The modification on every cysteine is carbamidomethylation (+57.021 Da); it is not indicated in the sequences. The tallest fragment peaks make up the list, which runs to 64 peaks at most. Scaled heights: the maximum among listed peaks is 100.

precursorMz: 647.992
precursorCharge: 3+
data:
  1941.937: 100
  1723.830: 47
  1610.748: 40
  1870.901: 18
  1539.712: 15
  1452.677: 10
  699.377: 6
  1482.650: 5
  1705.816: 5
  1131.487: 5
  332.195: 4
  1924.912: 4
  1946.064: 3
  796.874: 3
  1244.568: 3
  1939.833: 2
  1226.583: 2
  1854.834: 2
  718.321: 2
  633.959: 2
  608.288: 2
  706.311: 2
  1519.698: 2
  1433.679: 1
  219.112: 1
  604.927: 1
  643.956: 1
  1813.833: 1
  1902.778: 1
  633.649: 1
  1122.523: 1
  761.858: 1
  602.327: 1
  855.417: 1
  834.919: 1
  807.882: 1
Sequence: AFLASPEYVNLPINGNGK with a potassium ion in place of a proton (+37.956 Da); the site is not settled
ID confidence: 40%
Next best: something else (60%)
Fragment annotation: 219.112 -> b2, 332.195 -> b3, 602.327 -> y6, 699.377 -> y7, 796.874 -> y15-H2O 2+, 1452.677 -> y13, 1539.712 -> y14, 1610.748 -> y15, 1705.816 -> y16-H2O, 1723.830 -> y16, 1870.901 -> y17, 1941.937 -> precursor

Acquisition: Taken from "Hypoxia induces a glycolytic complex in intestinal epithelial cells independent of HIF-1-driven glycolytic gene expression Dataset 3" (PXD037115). Origin (species): Homo sapiens. The sample: strain: Caco-2; material: cells. Digestion protease: trypsin. The data come from Q Exactive. The peak lists were processed by MaxQuant, which moves fragments of known charge to their 1+ m/z.